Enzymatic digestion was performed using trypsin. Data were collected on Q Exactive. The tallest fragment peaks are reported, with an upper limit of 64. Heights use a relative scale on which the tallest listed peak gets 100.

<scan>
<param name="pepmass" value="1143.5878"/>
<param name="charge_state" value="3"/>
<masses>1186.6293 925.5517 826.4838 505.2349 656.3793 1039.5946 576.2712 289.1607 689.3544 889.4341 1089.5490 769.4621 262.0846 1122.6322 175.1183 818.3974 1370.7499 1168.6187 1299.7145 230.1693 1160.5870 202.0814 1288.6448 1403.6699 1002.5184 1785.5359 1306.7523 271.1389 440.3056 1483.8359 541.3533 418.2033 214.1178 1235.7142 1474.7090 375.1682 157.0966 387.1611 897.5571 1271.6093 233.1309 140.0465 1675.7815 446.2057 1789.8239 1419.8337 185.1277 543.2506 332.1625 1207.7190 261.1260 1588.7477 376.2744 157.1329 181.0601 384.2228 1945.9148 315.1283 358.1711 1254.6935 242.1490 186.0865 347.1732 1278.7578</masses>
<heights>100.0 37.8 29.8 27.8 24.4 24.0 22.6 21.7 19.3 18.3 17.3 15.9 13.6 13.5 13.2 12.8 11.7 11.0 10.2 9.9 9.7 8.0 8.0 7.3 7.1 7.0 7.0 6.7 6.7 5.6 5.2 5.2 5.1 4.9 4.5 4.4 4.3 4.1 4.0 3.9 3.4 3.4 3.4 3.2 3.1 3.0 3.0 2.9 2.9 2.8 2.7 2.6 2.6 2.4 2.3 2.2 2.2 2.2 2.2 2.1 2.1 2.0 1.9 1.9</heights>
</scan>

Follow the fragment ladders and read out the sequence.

For the precursor at m/z 1143.5878 in charge state 3+, the neutral mass is 3427.742 Da.

Reading the y ions from the C-terminus, with water plus a proton (19.018) as the start:
y1 175.1183: +156.1005 = R
y2 289.1607: +114.0424 = N
y3 418.2033: +129.0426 = E
y4 505.2349: +87.0316 = S
y5 576.2712: +71.0363 = A
y6 689.3544: +113.0832 = L/I
y7 818.3974: +129.0430 = E
y8 889.4341: +71.0367 = A
y9 1002.5184: +113.0843 = L/I
y10 1089.5490: +87.0306 = S
y11 1160.5870: +71.0380 = A
y12 1288.6448: +128.0578 = Q
y13 1403.6699: +115.0251 = D
y14 1474.7090: +71.0391 = A
y15 1588.7477: +114.0387 = N
y16 1675.7815: +87.0338 = S
y17 1789.8239: +114.0424 = N
y? 1945.9148: +156.0909 = a gap (could be R, or G + V, in either order)
Intact peptide (MH+) less the final y ion: 1482.83 = a stretch that the mass alone does not identify

b ladder, starting at 1.007 for a proton, read from the N-terminus:
b2 440.3056: +439.2983 = a gap (could be L/I + P, after taking off the terminal +229.16, in either order)
b3 541.3533: +101.0477 = T
b4 656.3793: +115.0260 = D
b5 769.4621: +113.0828 = L/I
b6 826.4838: +57.0217 = G
b7 925.5517: +99.0679 = V
b8 1039.5946: +114.0429 = N
b9 1186.6293: +147.0347 = M(+15.99)
b10 1299.7145: +113.0852 = L/I
b11 1370.7499: +71.0354 = A
b12 1483.8359: +113.0860 = L/I

So far the sequence reads <gap 439.2983>TDLGVNM[+15.9949]LAL<gap 156.0909>NSNADQASLAELASENR, with masses in place of the unread parts. Read L as L or I.

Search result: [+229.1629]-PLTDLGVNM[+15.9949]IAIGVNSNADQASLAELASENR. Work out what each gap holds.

[+229.1629]-PL weighs 439.300, for the gap of 439.2983.
GV weighs 156.090, for the gap of 156.0909.
Whole peptide: calculated 3427.746 Da, measured 3427.742.

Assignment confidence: 0.99
Peak identities:
157.0966	int. GV
157.1329	int. IA-CO
175.1183	y1
185.1277	int. IA
186.0865	int. NA
202.0814	int. NS
214.1178	int. VN
230.1693	whole tag
233.1309	int. M[+15.9949]I-CO
242.1490	int. AIG
261.1260	int. M[+15.9949]I
262.0846	int. NM[+15.9949]
271.1389	int. GVN
289.1607	y2
315.1283	int. ADQ
332.1625	int. M[+15.9949]IA
358.1711	int. GVNS
375.1682	int. NM[+15.9949]I
384.2228	int. LGVN
387.1611	int. NSNA
418.2033	y3
440.3056	b2
446.2057	int. NM[+15.9949]IA
505.2349	y4
541.3533	b3
576.2712	y5
656.3793	b4
689.3544	y6
769.4621	b5
818.3974	y7
826.4838	b6
889.4341	y8
897.5571	a7
925.5517	b7
1002.5184	y9
1039.5946	b8
1089.5490	y10
1122.6322	b9-CH4SO
1160.5870	y11
1168.6187	b9-H2O
1186.6293	b9
1235.7142	b10-CH4SO
1271.6093	y12-NH3
1288.6448	y12
1299.7145	b10
1306.7523	b11-CH4SO
1370.7499	b11
1403.6699	y13
1419.8337	b12-CH4SO
1474.7090	y14
1483.8359	b12
1588.7477	y15
1675.7815	y16
1789.8239	y17
1945.9148	y19